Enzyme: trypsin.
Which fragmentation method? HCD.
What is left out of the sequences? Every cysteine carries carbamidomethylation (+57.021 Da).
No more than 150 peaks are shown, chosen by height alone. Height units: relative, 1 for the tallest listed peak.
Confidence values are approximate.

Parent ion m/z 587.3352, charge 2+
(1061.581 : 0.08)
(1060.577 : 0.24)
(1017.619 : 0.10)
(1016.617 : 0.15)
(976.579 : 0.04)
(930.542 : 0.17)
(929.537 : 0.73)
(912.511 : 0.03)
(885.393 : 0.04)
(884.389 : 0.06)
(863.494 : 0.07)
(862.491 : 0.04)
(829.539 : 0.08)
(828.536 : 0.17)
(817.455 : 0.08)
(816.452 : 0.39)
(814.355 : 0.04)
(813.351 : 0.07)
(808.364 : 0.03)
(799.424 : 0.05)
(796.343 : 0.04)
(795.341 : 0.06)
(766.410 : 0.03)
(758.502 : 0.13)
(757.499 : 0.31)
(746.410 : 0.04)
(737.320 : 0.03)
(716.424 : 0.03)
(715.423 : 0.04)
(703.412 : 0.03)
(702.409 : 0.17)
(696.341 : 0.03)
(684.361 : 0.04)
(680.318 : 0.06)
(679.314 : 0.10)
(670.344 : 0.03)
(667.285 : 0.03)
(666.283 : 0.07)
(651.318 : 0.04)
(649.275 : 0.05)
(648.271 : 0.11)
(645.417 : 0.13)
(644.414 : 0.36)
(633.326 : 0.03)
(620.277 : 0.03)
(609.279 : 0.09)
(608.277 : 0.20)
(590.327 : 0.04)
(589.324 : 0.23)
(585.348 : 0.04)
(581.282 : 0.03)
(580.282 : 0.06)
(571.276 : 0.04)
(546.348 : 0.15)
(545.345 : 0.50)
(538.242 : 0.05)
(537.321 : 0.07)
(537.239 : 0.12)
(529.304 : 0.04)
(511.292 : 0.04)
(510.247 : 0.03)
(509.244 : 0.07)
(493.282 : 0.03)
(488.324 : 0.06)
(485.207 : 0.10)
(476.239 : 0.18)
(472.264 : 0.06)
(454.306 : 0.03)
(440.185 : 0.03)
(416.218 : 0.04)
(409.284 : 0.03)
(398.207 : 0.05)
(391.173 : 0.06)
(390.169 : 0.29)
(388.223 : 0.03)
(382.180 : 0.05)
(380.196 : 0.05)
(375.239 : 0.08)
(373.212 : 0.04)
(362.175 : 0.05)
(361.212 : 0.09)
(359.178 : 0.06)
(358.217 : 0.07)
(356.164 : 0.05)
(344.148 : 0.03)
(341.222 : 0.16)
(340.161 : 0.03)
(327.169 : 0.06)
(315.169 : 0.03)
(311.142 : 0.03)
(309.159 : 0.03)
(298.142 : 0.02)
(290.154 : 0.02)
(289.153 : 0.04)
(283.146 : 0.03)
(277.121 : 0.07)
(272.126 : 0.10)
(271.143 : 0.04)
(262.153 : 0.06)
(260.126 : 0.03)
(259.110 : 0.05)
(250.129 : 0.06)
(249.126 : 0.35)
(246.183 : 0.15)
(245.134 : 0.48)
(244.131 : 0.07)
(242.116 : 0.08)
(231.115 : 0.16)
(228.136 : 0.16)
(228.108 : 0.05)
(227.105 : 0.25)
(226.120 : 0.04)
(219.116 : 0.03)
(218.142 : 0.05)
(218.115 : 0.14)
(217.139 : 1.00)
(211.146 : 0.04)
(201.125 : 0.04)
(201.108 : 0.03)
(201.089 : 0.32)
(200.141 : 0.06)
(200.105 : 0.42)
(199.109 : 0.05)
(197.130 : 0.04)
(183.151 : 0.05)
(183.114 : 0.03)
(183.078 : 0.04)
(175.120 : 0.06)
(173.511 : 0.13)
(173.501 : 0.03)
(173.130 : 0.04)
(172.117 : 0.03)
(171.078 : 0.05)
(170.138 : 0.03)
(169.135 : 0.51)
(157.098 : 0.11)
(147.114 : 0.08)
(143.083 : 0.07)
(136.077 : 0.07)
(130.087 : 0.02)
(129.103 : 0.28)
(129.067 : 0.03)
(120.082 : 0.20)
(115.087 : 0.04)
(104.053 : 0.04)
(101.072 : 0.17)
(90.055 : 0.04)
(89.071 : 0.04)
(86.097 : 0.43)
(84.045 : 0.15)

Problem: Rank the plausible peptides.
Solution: IMLNLIDDVK
Chance of being right: 0.99
Other possibilities: none

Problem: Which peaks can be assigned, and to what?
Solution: [(86.097, "L/I immonium"), (104.053, "M immonium"), (129.103, "y1-H2O+"), (130.087, "y1-NH3+"), (147.114, "y1+"), (217.139, "a2+"), (218.142, "a2+ isotope"), (245.134, "b2+"), (246.183, "y2+"), (341.222, "int. LNL"), (344.148, "int. IDD"), (358.217, "b3+"), (359.178, "int. MLN"), (361.212, "y3+"), (454.306, "int. LNLI"), (472.264, "b4+"), (476.239, "y4+"), (585.348, "b5+"), (589.324, "y5+"), (590.327, "y5+ isotope"), (702.409, "y6+"), (703.412, "y6+ isotope"), (799.424, "y7-NH3+"), (816.452, "y7+"), (817.455, "y7+ isotope"), (912.511, "y8-NH3+"), (929.537, "y8+"), (930.542, "y8+ isotope"), (1060.577, "y9+"), (1061.581, "y9+ isotope")]

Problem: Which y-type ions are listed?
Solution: y1, y2, y3, y4, y5, y6, y7, y8 and y9.